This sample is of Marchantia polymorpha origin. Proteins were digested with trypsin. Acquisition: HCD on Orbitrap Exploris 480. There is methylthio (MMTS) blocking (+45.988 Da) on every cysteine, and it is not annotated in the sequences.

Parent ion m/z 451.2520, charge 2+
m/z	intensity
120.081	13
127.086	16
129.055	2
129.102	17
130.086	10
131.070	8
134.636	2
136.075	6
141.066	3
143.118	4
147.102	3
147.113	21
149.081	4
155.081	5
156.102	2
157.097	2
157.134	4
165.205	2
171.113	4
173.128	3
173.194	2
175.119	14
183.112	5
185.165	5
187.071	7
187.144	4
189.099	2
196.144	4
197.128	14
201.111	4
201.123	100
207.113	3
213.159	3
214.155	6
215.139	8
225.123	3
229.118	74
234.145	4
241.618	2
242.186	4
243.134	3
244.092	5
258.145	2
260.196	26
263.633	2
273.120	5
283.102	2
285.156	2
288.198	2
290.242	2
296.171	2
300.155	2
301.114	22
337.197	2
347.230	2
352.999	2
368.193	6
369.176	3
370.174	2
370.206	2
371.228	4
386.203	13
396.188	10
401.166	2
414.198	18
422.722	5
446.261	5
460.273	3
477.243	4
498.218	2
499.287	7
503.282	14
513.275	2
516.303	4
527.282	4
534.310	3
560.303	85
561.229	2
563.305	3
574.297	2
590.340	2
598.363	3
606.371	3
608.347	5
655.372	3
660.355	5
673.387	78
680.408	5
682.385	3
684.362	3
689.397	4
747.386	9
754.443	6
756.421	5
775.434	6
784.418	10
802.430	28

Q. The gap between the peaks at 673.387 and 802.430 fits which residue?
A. The observed gap, 129.043, agrees with the residue mass of glutamate (E), 129.043.

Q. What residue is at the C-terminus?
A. Lysine, K.

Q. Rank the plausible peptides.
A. VEIGGGELK, probability 99%

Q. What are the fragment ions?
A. y1+ +K 147.11, y2+ +L 260.20, y4+ +GE 446.26, y5+ +G 503.28, y6+ +G 560.30, y7+ +I 673.39, y7++ 337.20, y8+ +E 802.43, b2+ +VE 229.12, y1-H2O+ 129.10, y1-NH3+ 130.09, y2-H2O+ 242.19, y3-H2O+ 371.23, y7-H2O+ 655.37, y8-H2O+ 784.42, a2+ 201.12, int(IG-CO) 143.12, int(IG) 171.11, int(GE) 187.07, int(EI-CO) 215.14, int(EI-H2O) 225.12, int(EI) 243.13, int(GGE) 244.09, int(IGGG) 285.16, int(EIG) 300.16, int(GGGE) 301.11

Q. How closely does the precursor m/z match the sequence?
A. Computed m/z 451.2531, giving -2.4 ppm error.

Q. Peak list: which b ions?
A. b2.

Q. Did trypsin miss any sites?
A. No missed sites.

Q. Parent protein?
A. Uncharacterized protein (AXG93_1953s1440, A0A176VQJ9), residues 133 to 141.